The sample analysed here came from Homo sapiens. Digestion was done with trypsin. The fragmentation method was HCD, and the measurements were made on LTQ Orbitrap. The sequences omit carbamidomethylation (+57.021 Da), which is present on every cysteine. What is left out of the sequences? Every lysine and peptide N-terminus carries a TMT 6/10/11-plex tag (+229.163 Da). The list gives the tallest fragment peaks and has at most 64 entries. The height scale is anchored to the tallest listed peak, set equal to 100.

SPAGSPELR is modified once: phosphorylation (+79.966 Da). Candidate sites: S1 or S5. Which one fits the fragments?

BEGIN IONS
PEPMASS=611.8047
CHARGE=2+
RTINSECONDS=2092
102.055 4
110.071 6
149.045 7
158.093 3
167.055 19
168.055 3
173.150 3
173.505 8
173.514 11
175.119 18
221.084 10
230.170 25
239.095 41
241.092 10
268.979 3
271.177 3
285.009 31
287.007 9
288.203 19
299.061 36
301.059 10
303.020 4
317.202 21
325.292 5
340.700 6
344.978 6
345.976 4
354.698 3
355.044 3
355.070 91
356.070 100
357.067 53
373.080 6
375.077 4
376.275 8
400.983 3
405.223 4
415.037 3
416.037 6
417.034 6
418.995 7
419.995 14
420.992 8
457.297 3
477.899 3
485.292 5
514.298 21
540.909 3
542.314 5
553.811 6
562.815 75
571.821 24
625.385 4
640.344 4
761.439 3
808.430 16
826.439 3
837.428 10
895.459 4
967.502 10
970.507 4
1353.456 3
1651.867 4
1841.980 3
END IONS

Modification site S5, peptide SPAGS[+79.9663]PELR. Placement on S5 fits b1 at 317.202, b3 at 485.292 and b4 at 542.314; placement on S1 does not.

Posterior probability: 0.99
What each peak is: 102.06 -> Imm-E, 158.09 -> y1-NH3, 175.12 -> y1, 230.17 -> whole tag, 271.18 -> y2-NH3, 288.20 -> y2, 317.20 -> b1, 457.30 -> a3, 485.29 -> b3, 514.30 -> y4, 542.31 -> b4, 562.82 -> parent-H3PO4^2, 640.34 -> y6-H3PO4, 808.43 -> y8-H3PO4, 837.43 -> b7-H3PO4